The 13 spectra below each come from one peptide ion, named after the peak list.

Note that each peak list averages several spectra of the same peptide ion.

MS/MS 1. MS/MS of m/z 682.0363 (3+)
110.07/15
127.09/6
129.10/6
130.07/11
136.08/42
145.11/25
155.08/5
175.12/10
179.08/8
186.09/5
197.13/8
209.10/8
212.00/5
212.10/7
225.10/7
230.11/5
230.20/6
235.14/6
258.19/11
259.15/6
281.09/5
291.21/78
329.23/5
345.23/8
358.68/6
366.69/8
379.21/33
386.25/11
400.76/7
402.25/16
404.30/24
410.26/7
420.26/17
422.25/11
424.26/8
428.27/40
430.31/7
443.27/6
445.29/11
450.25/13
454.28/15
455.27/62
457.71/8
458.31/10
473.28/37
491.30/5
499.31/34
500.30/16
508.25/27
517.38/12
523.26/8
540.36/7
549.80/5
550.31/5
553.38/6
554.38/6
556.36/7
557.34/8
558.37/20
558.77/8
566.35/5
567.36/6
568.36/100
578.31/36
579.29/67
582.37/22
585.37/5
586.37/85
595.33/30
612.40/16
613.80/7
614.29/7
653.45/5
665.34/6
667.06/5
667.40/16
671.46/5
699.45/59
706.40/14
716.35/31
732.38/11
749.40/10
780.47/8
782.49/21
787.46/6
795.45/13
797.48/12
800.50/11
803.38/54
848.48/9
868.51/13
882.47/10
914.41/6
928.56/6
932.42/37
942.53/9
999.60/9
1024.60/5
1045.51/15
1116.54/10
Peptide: (itraq4)-LAGSLLTQALESHAEGFR
ID confidence: secure, 99%
Peaks accounted for: 175.12 -> y1 | 379.21 -> y3 | 508.25 -> y4 | 579.29 -> y5 | 716.35 -> y6 | 358.68 -> y6^2 | 803.38 -> y7 | 932.42 -> y8 | 1045.51 -> y9 | 523.26 -> y9^2 | 1116.54 -> y10 | 558.77 -> y10^2 | 258.19 -> b1 | 329.23 -> b2 | 386.25 -> b3 | 473.28 -> b4 | 586.37 -> b5 | 699.45 -> b6 | 800.50 -> b7 | 928.56 -> b8 | 999.60 -> b9 | 914.41 -> y8-H2O | 457.71 -> y8-H2O^2 | 613.80 -> y11-H2O^2 | 614.29 -> y11-NH3^2 | 455.27 -> b4-H2O | 568.36 -> b5-H2O | 782.49 -> b7-H2O | 230.20 -> a1 | 445.29 -> a4 | 558.37 -> a5 | 671.46 -> a6 | 209.10 -> internal HA | 212.10 -> internal TQ-H2O | 225.10 -> internal SH | 230.11 -> internal TQ | 110.07 -> Imm-H | 145.11 -> intact tag

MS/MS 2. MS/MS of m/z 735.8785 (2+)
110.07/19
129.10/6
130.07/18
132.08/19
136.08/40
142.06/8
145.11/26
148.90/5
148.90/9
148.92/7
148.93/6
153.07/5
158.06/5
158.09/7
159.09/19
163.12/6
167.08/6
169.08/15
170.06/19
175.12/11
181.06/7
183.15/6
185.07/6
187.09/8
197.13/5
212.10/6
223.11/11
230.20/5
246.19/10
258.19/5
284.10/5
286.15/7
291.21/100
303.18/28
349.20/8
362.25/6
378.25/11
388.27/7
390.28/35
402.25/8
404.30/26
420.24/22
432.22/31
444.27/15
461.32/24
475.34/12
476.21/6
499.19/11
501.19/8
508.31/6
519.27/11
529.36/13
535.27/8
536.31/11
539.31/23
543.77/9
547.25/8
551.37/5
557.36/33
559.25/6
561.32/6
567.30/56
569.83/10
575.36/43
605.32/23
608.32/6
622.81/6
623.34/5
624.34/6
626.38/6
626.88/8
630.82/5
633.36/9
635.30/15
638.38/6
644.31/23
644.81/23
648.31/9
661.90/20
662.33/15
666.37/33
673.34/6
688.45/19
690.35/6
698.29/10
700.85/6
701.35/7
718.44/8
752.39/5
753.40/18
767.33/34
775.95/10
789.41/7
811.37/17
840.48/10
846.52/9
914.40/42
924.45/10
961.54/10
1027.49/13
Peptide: (itraq4)-LWLFGYDEQR
ID confidence: secure, 99%
Peaks accounted for: 175.12 -> y1 | 303.18 -> y2 | 432.22 -> y3 | 547.25 -> y4 | 767.33 -> y6 | 914.40 -> y7 | 1027.49 -> y8 | 258.19 -> b1 | 444.27 -> b2 | 557.36 -> b3 | 158.09 -> y1-NH3 | 286.15 -> y2-NH3 | 230.20 -> a1 | 529.36 -> a3 | 136.08 -> Imm-Y | 159.09 -> Imm-W | 145.11 -> intact tag

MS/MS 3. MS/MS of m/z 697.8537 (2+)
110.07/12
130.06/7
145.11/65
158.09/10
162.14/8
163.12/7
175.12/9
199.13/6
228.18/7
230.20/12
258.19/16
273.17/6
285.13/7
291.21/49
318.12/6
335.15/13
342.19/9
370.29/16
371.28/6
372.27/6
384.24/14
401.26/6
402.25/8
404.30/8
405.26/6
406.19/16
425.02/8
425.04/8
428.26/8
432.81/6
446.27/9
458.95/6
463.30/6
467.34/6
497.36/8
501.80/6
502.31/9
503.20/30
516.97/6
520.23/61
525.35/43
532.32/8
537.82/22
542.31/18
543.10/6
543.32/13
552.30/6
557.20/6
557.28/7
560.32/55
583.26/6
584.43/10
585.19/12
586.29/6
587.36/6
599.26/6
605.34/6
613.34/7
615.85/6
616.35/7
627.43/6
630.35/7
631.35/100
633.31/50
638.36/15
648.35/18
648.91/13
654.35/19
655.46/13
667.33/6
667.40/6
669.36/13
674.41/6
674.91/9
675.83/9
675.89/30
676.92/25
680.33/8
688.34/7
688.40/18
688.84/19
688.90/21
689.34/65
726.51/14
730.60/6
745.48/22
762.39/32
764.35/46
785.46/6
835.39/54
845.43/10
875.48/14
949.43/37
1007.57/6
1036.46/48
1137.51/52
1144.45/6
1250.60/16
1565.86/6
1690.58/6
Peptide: (itraq4)-ITSNAMINAC(cam)R
ID confidence: secure, 99%
Peaks accounted for: 175.12 -> y1 | 335.15 -> y2 | 406.19 -> y3 | 520.23 -> y4 | 633.31 -> y5 | 764.35 -> y6 | 835.39 -> y7 | 949.43 -> y8 | 1036.46 -> y9 | 1137.51 -> y10 | 258.19 -> b1 | 446.27 -> b3 | 560.32 -> b4 | 631.35 -> b5 | 762.39 -> b6 | 875.48 -> b7 | 158.09 -> y1-NH3 | 318.12 -> y2-NH3 | 503.20 -> y4-NH3 | 428.26 -> b3-H2O | 542.31 -> b4-H2O | 613.34 -> b5-H2O | 230.20 -> a1 | 532.32 -> a4 | 688.84 -> precursor-H2O^2 | 689.34 -> precursor-NH3^2 | 145.11 -> intact tag

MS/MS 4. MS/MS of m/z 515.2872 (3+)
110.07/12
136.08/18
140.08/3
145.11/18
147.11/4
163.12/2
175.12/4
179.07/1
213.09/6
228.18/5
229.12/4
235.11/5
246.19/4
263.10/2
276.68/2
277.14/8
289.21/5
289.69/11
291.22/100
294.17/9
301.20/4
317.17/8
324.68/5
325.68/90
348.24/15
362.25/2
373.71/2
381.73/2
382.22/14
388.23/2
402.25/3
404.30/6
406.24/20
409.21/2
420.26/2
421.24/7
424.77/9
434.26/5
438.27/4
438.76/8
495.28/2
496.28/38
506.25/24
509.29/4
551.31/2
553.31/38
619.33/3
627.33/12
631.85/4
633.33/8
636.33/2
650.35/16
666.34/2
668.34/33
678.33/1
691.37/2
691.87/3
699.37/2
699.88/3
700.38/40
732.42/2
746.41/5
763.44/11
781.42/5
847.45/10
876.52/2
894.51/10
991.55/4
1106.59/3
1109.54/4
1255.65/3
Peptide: (itraq4)-HRPDLIDFDK(itraq4)
ID confidence: secure, 99%
Peaks accounted for: 291.22 -> y1 | 406.24 -> y2 | 553.31 -> y3 | 668.34 -> y4 | 781.42 -> y5 | 894.51 -> y6 | 1106.59 -> y8 | 631.85 -> y9^2 | 438.27 -> b2 | 650.35 -> b4 | 325.68 -> b4^2 | 763.44 -> b5 | 382.22 -> b5^2 | 876.52 -> b6 | 438.76 -> b6^2 | 991.55 -> b7 | 496.28 -> b7^2 | 627.33 -> b9^2 | 388.23 -> y2-H2O | 420.26 -> b2-H2O | 421.24 -> b2-NH3 | 633.33 -> b4-NH3 | 317.17 -> b4-NH3^2 | 746.41 -> b5-NH3 | 373.71 -> b5-NH3^2 | 509.29 -> precursor-H2O^3 | 213.09 -> internal PD | 229.12 -> internal DL | 235.11 -> internal DF-CO | 263.10 -> internal DF | 110.07 -> Imm-H | 145.11 -> intact tag

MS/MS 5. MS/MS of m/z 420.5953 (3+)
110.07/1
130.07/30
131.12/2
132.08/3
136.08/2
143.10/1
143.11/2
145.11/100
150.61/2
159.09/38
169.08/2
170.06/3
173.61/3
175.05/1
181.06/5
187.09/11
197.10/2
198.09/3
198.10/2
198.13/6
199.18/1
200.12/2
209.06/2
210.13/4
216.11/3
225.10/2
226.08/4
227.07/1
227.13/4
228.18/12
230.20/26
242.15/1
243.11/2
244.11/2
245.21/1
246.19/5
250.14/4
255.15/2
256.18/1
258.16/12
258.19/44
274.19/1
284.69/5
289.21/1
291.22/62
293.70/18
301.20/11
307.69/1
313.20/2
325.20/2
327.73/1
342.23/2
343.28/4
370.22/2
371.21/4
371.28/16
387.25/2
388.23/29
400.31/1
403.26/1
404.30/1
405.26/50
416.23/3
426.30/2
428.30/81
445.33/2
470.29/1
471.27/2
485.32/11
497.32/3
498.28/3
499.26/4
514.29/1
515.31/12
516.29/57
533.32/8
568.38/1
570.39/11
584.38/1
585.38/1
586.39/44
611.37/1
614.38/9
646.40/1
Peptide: (itraq4)-LLGWIQNK(itraq4)
ID confidence: secure, 99%
Peaks accounted for: 291.22 -> y1 | 405.26 -> y2 | 533.32 -> y3 | 646.40 -> y4 | 258.19 -> b1 | 371.28 -> b2 | 428.30 -> b3 | 614.38 -> b4 | 274.19 -> y1-NH3 | 387.25 -> y2-H2O | 388.23 -> y2-NH3 | 515.31 -> y3-H2O | 516.29 -> y3-NH3 | 230.20 -> a1 | 343.28 -> a2 | 400.31 -> a3 | 586.39 -> a4 | 216.11 -> internal GW-CO | 242.15 -> internal IQ | 243.11 -> internal QN | 244.11 -> internal GW | 159.09 -> Imm-W | 145.11 -> intact tag

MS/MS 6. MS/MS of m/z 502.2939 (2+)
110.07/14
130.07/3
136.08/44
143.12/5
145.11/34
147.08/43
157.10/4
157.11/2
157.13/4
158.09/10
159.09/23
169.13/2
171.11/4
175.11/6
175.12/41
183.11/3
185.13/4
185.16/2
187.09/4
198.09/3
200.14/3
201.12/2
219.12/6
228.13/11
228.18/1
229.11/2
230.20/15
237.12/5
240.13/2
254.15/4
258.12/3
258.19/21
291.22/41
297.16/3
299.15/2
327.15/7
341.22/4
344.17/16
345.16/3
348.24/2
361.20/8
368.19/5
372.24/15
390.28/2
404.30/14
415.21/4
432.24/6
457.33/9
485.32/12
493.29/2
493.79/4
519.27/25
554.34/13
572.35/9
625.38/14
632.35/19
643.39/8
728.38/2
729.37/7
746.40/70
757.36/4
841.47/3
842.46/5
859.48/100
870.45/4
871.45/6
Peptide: (itraq4)-LNLSAWR
ID confidence: secure, 99%
Peaks accounted for: 175.12 -> y1 | 361.20 -> y2 | 432.24 -> y3 | 519.27 -> y4 | 632.35 -> y5 | 746.40 -> y6 | 258.19 -> b1 | 372.24 -> b2 | 485.32 -> b3 | 572.35 -> b4 | 643.39 -> b5 | 157.11 -> y1-H2O | 158.09 -> y1-NH3 | 344.17 -> y2-NH3 | 415.21 -> y3-NH3 | 728.38 -> y6-H2O | 729.37 -> y6-NH3 | 554.34 -> b4-H2O | 625.38 -> b5-H2O | 230.20 -> a1 | 457.33 -> a3 | 493.29 -> precursor-H2O^2 | 493.79 -> precursor-NH3^2 | 183.11 -> internal LS-H2O | 200.14 -> internal NL-CO | 201.12 -> internal LS | 228.13 -> internal NL | 258.12 -> internal AW | 327.15 -> internal SAW-H2O | 345.16 -> internal SAW | 159.09 -> Imm-W | 145.11 -> intact tag

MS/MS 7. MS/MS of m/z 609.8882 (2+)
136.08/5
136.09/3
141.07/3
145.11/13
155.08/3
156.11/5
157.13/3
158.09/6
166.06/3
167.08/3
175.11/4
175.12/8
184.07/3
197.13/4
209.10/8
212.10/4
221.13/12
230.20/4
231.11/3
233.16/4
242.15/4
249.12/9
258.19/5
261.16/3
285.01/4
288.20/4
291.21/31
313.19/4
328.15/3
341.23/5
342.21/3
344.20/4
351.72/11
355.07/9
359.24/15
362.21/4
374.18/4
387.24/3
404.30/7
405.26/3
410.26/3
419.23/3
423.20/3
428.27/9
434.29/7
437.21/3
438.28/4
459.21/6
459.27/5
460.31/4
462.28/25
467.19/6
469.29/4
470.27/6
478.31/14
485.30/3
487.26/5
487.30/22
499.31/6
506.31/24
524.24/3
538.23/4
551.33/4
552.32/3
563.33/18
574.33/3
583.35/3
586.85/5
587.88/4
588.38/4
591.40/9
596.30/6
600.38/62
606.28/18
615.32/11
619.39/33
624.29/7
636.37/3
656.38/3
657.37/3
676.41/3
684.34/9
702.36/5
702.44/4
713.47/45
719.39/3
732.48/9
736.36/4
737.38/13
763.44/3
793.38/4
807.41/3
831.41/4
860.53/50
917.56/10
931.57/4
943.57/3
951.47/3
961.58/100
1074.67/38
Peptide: (itraq4)-ITFLLQAIR
ID confidence: secure, 99%
Peaks accounted for: 175.12 -> y1 | 288.20 -> y2 | 487.30 -> y4 | 600.38 -> y5 | 713.47 -> y6 | 961.58 -> y8 | 258.19 -> b1 | 359.24 -> b2 | 506.31 -> b3 | 619.39 -> b4 | 732.48 -> b5 | 860.53 -> b6 | 931.57 -> b7 | 158.09 -> y1-NH3 | 342.21 -> y3-NH3 | 469.29 -> y4-H2O | 470.27 -> y4-NH3 | 583.35 -> y5-NH3 | 943.57 -> y8-H2O | 341.23 -> b2-H2O | 230.20 -> a1 | 478.31 -> a3 | 591.40 -> a4 | 221.13 -> internal TF-CO | 231.11 -> internal TF-H2O | 233.16 -> internal FL-CO | 242.15 -> internal LQ | 249.12 -> internal TF | 261.16 -> internal FL | 313.19 -> internal LQA | 344.20 -> internal TFL-H2O | 362.21 -> internal TFL | 145.11 -> intact tag

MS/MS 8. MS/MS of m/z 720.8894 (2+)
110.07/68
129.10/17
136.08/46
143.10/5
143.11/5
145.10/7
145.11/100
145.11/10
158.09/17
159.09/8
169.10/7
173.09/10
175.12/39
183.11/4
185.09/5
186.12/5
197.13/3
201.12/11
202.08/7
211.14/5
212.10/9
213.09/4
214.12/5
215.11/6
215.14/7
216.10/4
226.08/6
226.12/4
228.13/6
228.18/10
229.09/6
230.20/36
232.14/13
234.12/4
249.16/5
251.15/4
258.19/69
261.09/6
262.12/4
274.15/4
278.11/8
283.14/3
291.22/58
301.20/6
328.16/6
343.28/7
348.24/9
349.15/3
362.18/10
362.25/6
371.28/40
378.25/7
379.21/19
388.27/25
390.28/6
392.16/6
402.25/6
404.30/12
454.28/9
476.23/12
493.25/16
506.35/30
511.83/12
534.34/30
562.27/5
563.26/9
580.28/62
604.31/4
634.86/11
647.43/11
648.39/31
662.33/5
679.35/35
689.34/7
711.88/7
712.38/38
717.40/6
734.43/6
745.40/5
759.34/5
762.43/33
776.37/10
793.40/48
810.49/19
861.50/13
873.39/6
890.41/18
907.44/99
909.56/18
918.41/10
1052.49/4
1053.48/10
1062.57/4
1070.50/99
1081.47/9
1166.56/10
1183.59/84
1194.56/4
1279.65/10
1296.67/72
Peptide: (itraq4)-LLYNNVSNFGR
ID confidence: secure, 99%
Peaks accounted for: 175.12 -> y1 | 232.14 -> y2 | 379.21 -> y3 | 493.25 -> y4 | 580.28 -> y5 | 679.35 -> y6 | 793.40 -> y7 | 907.44 -> y8 | 1070.50 -> y9 | 1183.59 -> y10 | 258.19 -> b1 | 371.28 -> b2 | 534.34 -> b3 | 648.39 -> b4 | 762.43 -> b5 | 861.50 -> b6 | 1062.57 -> b8 | 158.09 -> y1-NH3 | 215.11 -> y2-NH3 | 362.18 -> y3-NH3 | 476.23 -> y4-NH3 | 562.27 -> y5-H2O | 563.26 -> y5-NH3 | 662.33 -> y6-NH3 | 776.37 -> y7-NH3 | 890.41 -> y8-NH3 | 1052.49 -> y9-H2O | 1053.48 -> y9-NH3 | 1166.56 -> y10-NH3 | 745.40 -> b5-NH3 | 230.20 -> a1 | 343.28 -> a2 | 506.35 -> a3 | 734.43 -> a5 | 711.88 -> precursor-H2O^2 | 712.38 -> precursor-NH3^2 | 186.12 -> internal NV-CO | 202.08 -> internal SN | 214.12 -> internal NV | 229.09 -> internal NN | 234.12 -> internal NF-CO | 262.12 -> internal NF | 278.11 -> internal YN | 328.16 -> internal NNV | 349.15 -> internal SNF | 392.16 -> internal YNN | 136.08 -> Imm-Y | 145.11 -> intact tag

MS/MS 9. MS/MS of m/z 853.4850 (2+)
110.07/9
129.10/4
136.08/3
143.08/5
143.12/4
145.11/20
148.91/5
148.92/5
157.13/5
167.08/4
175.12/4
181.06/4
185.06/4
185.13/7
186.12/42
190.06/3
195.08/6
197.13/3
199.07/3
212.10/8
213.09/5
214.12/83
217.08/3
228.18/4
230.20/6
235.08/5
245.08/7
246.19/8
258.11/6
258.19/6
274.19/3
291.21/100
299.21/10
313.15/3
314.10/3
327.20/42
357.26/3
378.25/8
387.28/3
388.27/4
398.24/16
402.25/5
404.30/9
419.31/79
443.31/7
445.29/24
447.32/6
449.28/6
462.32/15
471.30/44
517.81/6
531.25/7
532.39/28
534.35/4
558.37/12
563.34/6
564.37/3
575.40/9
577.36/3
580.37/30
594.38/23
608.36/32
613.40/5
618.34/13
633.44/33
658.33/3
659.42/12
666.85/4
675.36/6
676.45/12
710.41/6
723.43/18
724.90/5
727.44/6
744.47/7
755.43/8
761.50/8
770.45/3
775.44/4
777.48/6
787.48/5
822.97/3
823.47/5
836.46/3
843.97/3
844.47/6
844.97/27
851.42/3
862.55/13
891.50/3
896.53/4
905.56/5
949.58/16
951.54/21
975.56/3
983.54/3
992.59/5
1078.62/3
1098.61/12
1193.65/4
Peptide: (itraq4)-LVNHFVEEFK(itraq4)R
ID confidence: secure, 99%
Peaks accounted for: 175.12 -> y1 | 447.32 -> y2 | 594.38 -> y3 | 723.43 -> y4 | 951.54 -> y6 | 1098.61 -> y7 | 618.34 -> y8^2 | 675.36 -> y9^2 | 724.90 -> y10^2 | 258.19 -> b1 | 357.26 -> b2 | 471.30 -> b3 | 608.36 -> b4 | 755.43 -> b5 | 983.54 -> b7 | 577.36 -> y3-NH3 | 666.85 -> y9-NH3^2 | 230.20 -> a1 | 443.31 -> a3 | 580.37 -> a4 | 727.44 -> a5 | 844.97 -> precursor-NH3^2 | 110.07 -> Imm-H | 145.11 -> intact tag

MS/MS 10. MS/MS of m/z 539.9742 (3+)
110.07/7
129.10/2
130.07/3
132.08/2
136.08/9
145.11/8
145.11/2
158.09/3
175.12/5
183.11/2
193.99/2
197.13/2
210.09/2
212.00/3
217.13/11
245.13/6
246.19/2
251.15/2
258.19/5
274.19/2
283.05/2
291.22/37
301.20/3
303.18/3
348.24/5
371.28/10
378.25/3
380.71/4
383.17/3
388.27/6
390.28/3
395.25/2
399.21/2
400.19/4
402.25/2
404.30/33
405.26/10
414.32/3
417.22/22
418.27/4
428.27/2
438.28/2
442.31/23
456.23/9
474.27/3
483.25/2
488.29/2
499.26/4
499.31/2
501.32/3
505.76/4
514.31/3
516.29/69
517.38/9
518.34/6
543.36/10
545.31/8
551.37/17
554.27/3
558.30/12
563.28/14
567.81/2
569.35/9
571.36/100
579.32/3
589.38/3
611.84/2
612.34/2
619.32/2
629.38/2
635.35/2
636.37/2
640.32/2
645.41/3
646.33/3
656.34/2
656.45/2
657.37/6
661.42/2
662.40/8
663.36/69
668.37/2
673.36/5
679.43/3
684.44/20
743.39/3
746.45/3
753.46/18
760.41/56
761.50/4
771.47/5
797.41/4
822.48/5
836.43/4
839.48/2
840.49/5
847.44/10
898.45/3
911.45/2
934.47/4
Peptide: (itraq4)-LLAELSSPFVNQR
ID confidence: secure, 99%
Peaks accounted for: 175.12 -> y1 | 303.18 -> y2 | 417.22 -> y3 | 516.29 -> y4 | 663.36 -> y5 | 760.41 -> y6 | 380.71 -> y6^2 | 847.44 -> y7 | 934.47 -> y8 | 258.19 -> b1 | 371.28 -> b2 | 442.31 -> b3 | 571.36 -> b4 | 684.44 -> b5 | 771.47 -> b6 | 158.09 -> y1-NH3 | 399.21 -> y3-H2O | 400.19 -> y3-NH3 | 499.26 -> y4-NH3 | 646.33 -> y5-NH3 | 743.39 -> y6-NH3 | 753.46 -> b6-H2O | 840.49 -> b7-H2O | 414.32 -> a3 | 543.36 -> a4 | 656.45 -> a5 | 217.13 -> internal PF-CO | 245.13 -> internal PF | 145.11 -> intact tag

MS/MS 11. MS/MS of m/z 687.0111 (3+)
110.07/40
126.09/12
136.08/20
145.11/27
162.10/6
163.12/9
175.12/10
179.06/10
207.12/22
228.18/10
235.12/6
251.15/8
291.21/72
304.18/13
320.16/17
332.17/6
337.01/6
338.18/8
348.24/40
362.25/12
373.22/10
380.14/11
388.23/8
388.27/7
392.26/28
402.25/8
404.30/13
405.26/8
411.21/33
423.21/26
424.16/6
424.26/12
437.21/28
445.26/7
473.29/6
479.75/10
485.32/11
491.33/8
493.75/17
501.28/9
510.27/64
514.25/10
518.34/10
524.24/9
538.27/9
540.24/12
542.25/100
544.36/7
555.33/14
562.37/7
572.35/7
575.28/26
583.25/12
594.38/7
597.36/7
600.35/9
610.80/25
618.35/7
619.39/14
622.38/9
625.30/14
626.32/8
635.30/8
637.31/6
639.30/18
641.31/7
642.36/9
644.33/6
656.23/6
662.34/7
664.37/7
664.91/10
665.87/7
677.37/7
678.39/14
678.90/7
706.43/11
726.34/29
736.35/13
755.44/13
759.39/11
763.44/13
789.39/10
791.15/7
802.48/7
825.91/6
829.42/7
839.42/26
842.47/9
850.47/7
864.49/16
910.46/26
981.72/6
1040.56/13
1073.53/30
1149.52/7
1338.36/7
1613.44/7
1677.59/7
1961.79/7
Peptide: (itraq4)-HEMPPHIYAITDTAYR
ID confidence: secure, 99%
Peaks accounted for: 175.12 -> y1 | 338.18 -> y2 | 510.27 -> y4 | 625.30 -> y5 | 726.34 -> y6 | 839.42 -> y7 | 910.46 -> y8 | 1073.53 -> y9 | 662.34 -> y11^2 | 759.39 -> y13^2 | 411.21 -> b2 | 542.25 -> b3 | 639.30 -> b4 | 320.16 -> b4^2 | 736.35 -> b5 | 437.21 -> b6^2 | 493.75 -> b7^2 | 575.28 -> b8^2 | 610.80 -> b9^2 | 825.91 -> b13^2 | 524.24 -> b3-H2O | 514.25 -> a3 | 207.12 -> internal PH-CO | 235.12 -> internal PH | 251.15 -> internal HI | 332.17 -> internal PPH | 445.26 -> internal PPHI | 110.07 -> Imm-H | 136.08 -> Imm-Y | 145.11 -> intact tag

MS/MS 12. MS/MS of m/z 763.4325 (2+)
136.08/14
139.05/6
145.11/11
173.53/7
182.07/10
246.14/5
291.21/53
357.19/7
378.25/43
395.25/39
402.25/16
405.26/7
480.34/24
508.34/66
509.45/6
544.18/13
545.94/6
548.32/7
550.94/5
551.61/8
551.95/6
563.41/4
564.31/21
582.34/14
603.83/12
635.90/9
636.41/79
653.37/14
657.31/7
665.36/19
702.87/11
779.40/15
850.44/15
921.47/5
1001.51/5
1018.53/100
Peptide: (itraq4)-HLIPAANTGESK(itraq4)
ID confidence: secure, 99%
Peaks accounted for: 291.21 -> y1 | 378.25 -> y2 | 564.31 -> y4 | 665.36 -> y5 | 779.40 -> y6 | 850.44 -> y7 | 921.47 -> y8 | 1018.53 -> y9 | 395.25 -> b2 | 508.34 -> b3 | 1001.51 -> y9-NH3 | 480.34 -> a3 | 145.11 -> intact tag

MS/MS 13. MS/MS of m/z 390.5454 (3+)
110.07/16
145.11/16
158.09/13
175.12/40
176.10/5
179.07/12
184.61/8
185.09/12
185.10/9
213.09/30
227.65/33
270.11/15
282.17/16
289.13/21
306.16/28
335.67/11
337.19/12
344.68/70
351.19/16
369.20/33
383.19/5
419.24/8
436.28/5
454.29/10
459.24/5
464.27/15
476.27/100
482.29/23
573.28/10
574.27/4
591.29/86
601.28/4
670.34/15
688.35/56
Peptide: (itraq4)-HSLPDGLMR
ID confidence: secure, 99%
Peaks accounted for: 175.12 -> y1 | 306.16 -> y2 | 419.24 -> y3 | 476.27 -> y4 | 591.29 -> y5 | 688.35 -> y6 | 344.68 -> y6^2 | 282.17 -> b1 | 369.20 -> b2 | 185.10 -> b2^2 | 482.29 -> b3 | 158.09 -> y1-NH3 | 289.13 -> y2-NH3 | 459.24 -> y4-NH3 | 573.28 -> y5-H2O | 574.27 -> y5-NH3 | 670.34 -> y6-H2O | 335.67 -> y6-H2O^2 | 351.19 -> b2-H2O | 176.10 -> b2-H2O^2 | 464.27 -> b3-H2O | 454.29 -> a3 | 185.09 -> internal PD-CO | 213.09 -> internal PD | 270.11 -> internal PDG | 383.19 -> internal LPDG | 110.07 -> Imm-H | 145.11 -> intact tag

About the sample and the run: The sample was sourced from Plasmodium falciparum. The fragmentation method was HCD.